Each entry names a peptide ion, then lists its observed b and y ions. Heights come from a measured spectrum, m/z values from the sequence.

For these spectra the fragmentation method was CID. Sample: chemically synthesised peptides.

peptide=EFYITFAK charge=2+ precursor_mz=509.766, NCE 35
218.150	3	y2
277.118	2	b2
365.218	14	y3
371.710	9	y6^2
466.266	100	y4
579.350	14	y5
742.413	10	y6

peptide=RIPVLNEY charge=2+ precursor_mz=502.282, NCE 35
182.081	46	y1
270.192	18	b2
290.202	1	b5^2
311.124	6	y2
347.224	3	b6^2
411.745	69	b7^2
425.167	13	y3
466.314	29	b4
538.251	10	y4
579.398	27	b5
693.441	22	b6
734.372	18	y6
822.483	100	b7

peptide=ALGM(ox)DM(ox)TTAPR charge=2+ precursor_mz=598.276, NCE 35
175.119	3	y1
185.128	4	b2
242.150	3	b3
272.172	56	y2
273.156	5	y5^2
343.209	34	y3
389.185	7	b4
444.257	14	y4
477.705	10	y8^2
504.212	8	b5
506.215	100	y9^2
545.304	15	y5
562.757	17	y10^2
651.248	6	b6
692.340	13	y6
752.295	4	b7
807.367	31	y7
853.343	11	b8
924.380	29	b9
954.402	3	y8
1011.423	32	y9
1021.433	1	b10

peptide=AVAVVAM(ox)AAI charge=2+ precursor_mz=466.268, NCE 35
132.102	3	y1
171.113	8	b2
203.139	8	y2
242.150	6	b3
274.176	6	y3
341.218	33	b4
421.212	24	y4
440.287	34	b5
492.249	52	y5
511.324	19	b6
591.317	43	y6
658.359	15	b7
690.385	6	y7
729.396	15	b8
761.423	8	y8
800.433	100	b9

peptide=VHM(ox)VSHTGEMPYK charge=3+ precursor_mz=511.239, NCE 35
147.113	2	y1
237.135	37	b2
242.123	1	b4^2
269.638	2	y4^2
310.176	1	y2
334.160	1	y5^2
354.168	9	b6^2
362.670	2	y6^2
384.170	5	b3
404.692	12	b7^2
407.229	7	y3
413.194	7	y7^2
433.203	2	b8^2
481.724	8	y8^2
483.238	8	b4
497.724	13	b9^2
525.240	4	y9^2
538.269	9	y4
563.244	8	b10^2
570.270	3	b5
574.774	10	y10^2
611.771	4	b11^2
648.292	100	y11^2
667.312	4	y5
693.302	10	b12^2
707.329	4	b6
716.821	13	y12^2
724.333	16	y6
825.381	18	y7
1049.472	1	y9
1125.482	2	b10

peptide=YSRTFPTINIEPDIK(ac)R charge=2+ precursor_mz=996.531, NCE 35
345.224	3	y2
407.204	6	b3
458.309	100	y3
508.251	4	b4
513.783	1	y8^2
570.325	1	y9^2
573.336	2	y4
620.848	2	y10^2
655.320	9	b5
669.375	2	y11^2
670.388	94	y5
742.909	2	y12^2
793.433	2	y13^2
799.431	10	y6
853.420	3	b7
871.483	13	y14^2
909.475	1	b15^2
912.515	9	y7
914.999	3	y15^2
966.504	13	b8
1026.558	16	y8
1080.547	9	b9
1139.642	6	y9
1193.631	11	b10
1240.690	4	y10
1322.674	93	b11
1337.742	43	y11
1419.727	2	b12
1484.811	11	y12
1534.754	98	b13
1585.858	11	y13
1647.838	5	b14
1817.943	11	b15

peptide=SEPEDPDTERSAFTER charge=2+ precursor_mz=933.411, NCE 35
548.773	18	y9^2
623.315	1	y5
655.257	100	b6
710.347	2	y6
712.326	3	y12^2
825.374	21	y14^2
866.448	2	y7
1096.538	3	y9
1691.703	1	b15

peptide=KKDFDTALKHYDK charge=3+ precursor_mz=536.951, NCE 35
213.105	3	y3^2
257.197	2	b2
262.140	3	y2
281.635	3	y4^2
345.682	3	y5^2
372.224	3	b3
402.224	5	y6^2
403.706	4	b7^2
425.203	8	y3
437.743	5	y7^2
460.248	4	b8^2
488.267	52	y8^2
519.293	10	b4
524.295	2	b9^2
545.780	3	y9^2
562.262	16	y4
592.825	2	b10^2
619.314	12	y10^2
634.320	26	b5
674.356	11	b11^2
676.828	29	y11^2
690.357	8	y5
731.870	100	b12^2
735.367	2	b6
740.875	57	y12^2
803.441	6	y6
806.404	3	b7
874.478	3	y7
919.488	8	b8
975.526	2	y8
1047.583	2	b9

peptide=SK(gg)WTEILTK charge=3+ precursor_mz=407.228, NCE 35
147.113	12	y1
165.592	2	b2^2
181.126	4	y3^2
237.668	32	y4^2
248.160	25	y2
258.632	12	b3^2
302.189	10	y5^2
309.156	20	b4^2
330.177	29	b2
352.713	19	y6^2
361.245	100	y3
373.677	53	b5^2
430.219	38	b6^2
445.753	77	y7^2
474.329	92	y4
486.761	12	b7^2
516.257	13	b3
537.285	41	b8^2
566.822	3	y8^2
603.371	32	y5
617.304	17	b4
704.419	13	y6
746.347	33	b5
859.431	3	b6
890.498	2	y7

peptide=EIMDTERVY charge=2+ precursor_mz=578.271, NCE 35
182.081	47	y1
243.134	17	b2
281.150	23	y2
374.174	7	b3
437.251	30	y3
438.200	33	b7^2
457.208	33	y7^2
487.734	100	b8^2
489.201	10	b4
513.750	7	y8^2
566.293	33	y4
667.341	40	y5
719.292	7	b6
782.368	57	y6
875.393	20	b7
913.408	53	y7
974.461	63	b8

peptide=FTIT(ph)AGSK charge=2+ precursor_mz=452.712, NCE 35
147.113	2	y1
234.145	2	y2
249.123	48	b2
291.166	11	y3
328.654	5	y6^2
362.203	15	y4
543.217	20	y5
614.259	2	b5
656.302	100	y6
757.349	16	y7
758.312	6	b7

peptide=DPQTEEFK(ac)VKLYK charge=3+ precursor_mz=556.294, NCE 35
213.087	6	b2
276.181	1	y4^2
310.176	2	y2
325.715	1	y5^2
341.146	5	b3
410.768	7	y6^2
423.260	4	y3
442.193	6	b4
484.302	22	y7^2
509.230	2	b8^2
548.824	19	y8^2
551.355	1	y4
571.236	2	b5
613.345	33	y9^2
650.424	4	y5
663.869	100	y10^2
679.354	2	b11^2
700.278	3	b6
727.898	37	y11^2
760.885	4	b12^2
776.424	2	y12^2
820.529	1	y6
967.598	1	y7
1116.521	2	b9

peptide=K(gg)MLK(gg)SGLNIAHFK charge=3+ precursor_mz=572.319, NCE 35
294.181	22	y2
308.184	3	y5^2
365.206	13	y6^2
374.186	26	b2
408.723	5	b5^2
421.748	8	y7^2
431.240	19	y3
437.234	4	b6^2
450.259	11	y8^2
487.270	37	b3
493.775	36	y9^2
502.277	74	y4
550.798	25	b8^2
607.340	25	b9^2
615.361	74	y5
642.858	10	b10^2
671.385	39	y11^2
711.388	34	b11^2
729.408	100	b4
736.906	16	y12^2
784.922	16	b12^2
816.440	7	b5
842.488	10	y7
873.461	7	b6
899.510	12	y8
986.545	20	b7
1100.588	1	b8

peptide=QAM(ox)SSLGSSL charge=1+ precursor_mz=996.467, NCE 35
347.138	5	b3
363.187	5	y4
434.170	12	b4
476.271	9	y5
521.202	16	b5
563.304	23	y6
634.286	80	b6
650.336	36	y7
691.308	45	b7
778.340	75	b8
797.371	23	y8
865.372	100	b9
868.408	25	y9